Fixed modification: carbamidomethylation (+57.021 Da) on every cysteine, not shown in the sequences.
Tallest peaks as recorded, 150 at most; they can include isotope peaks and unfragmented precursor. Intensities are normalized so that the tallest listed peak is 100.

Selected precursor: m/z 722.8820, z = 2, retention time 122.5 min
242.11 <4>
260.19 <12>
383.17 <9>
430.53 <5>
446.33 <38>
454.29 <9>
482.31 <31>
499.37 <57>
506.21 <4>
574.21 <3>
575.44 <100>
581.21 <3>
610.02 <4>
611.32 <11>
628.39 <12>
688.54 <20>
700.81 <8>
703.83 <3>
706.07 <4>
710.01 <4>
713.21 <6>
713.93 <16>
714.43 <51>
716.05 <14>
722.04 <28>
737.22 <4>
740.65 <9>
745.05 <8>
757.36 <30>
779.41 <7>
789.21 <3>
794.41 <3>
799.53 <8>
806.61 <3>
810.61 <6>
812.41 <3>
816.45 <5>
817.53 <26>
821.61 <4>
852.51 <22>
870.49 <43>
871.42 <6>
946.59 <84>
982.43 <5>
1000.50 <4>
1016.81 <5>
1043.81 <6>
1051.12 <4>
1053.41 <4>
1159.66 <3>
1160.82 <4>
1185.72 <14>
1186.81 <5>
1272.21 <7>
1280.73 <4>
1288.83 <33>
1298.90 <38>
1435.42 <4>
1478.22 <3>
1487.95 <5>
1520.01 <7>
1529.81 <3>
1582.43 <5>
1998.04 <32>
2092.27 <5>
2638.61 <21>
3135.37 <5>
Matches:
1. GVENVEEIEWLK [high]
Elemental formula: C65H101N15O22; Theoretical neutral mass: 1443.7246 Da; Precursor mass error: +17.2 ppm; Matched intensity: 65%; Bond coverage: 9 of 11; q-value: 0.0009; Source protein: Immunoglobulin-like fold-containing (dnl_07820, A0A975B4D1); Measured neutral mass: 1443.749 Da; Residues the ladder does not order: G1-V2, N4-V5
Peak assignments: y2 (260.19), b4-NH3 (383.17), y3 (446.33), b5-NH3 (482.31), b5 (499.37), y4 (575.44), b6-NH3 (611.32), b6 (628.39), y5 (688.54), precursor-H2O++ (713.93), b7 (757.36), y6-H2O (799.53), y6 (817.53), b8-H2O (852.51), b8 (870.49), b8 isotope (871.42), y7 (946.59), b9-NH3 (982.43), y9 (1159.66), b10 (1185.72), b10 isotope (1186.81), b11-H2O (1280.73), y10 (1288.83), b11 (1298.90)

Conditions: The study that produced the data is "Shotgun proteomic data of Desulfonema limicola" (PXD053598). The material is from Desulfonema limicola str. Jadebusen. Sample conditions: strain: Jadebusen; material: cells; extract: whole-cell urea/thiourea lysate, tryptic in-solution digest (shotgun). The sample was digested using trypsin. The experiment used Bruker Daltonics amaZon series as its mass spectrometer. The fragment scans are low resolution (about ±0.5 m/z).